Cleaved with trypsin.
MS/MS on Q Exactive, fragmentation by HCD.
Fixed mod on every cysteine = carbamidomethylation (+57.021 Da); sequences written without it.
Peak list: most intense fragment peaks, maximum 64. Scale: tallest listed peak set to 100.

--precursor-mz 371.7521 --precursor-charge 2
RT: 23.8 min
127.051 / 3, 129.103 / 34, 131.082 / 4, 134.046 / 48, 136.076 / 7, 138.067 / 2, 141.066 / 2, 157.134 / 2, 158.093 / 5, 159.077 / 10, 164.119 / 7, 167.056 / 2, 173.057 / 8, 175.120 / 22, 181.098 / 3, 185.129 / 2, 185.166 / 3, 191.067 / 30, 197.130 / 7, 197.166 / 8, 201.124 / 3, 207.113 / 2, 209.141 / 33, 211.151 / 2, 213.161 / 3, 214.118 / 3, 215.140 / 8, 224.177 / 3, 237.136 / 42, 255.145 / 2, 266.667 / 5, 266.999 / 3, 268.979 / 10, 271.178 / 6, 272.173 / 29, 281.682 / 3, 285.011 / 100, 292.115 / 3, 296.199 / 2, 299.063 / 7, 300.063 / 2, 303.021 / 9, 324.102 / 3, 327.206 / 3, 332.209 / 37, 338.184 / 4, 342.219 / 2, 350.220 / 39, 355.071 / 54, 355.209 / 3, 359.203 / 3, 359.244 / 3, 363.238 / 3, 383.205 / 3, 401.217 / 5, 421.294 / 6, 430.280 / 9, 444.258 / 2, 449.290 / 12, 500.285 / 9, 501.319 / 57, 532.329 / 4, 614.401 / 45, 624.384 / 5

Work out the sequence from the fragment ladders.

Precursor m/z = 371.7521, charge = 2+, neutral mass = 741.490 Da.

y-ion ladder, read starting at the C-terminus, from H2O plus a proton (19.018):
y1 175.120: +156.102 = R
y3 359.244: +184.124 = a gap that fits A + L/I (order open)
y4 430.280: +71.036 = A
y5 501.319: +71.039 = A
y6 614.401: +113.082 = L/I
Difference between MH+ and the last y ion: 128.10 = K

Together the steps give KLAA[gap 184.124]R, with each open stretch written as its mass. L is written for L/I.

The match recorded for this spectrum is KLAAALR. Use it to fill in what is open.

184.124 = AL (calculated 184.121)
Whole peptide: calculated 741.486 Da, measured 741.490.

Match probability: 99%
Matched peaks: y5 = 501.32, y6 = 614.40, y1 = 175.12, y4 = 430.28, y2-NH3 = 271.18, y1-NH3 = 158.09, precursor-NH3²⁺ = 363.24, y3 = 359.24, b2-H2O = 224.18, y3-NH3 = 342.22, b3-NH3 = 296.20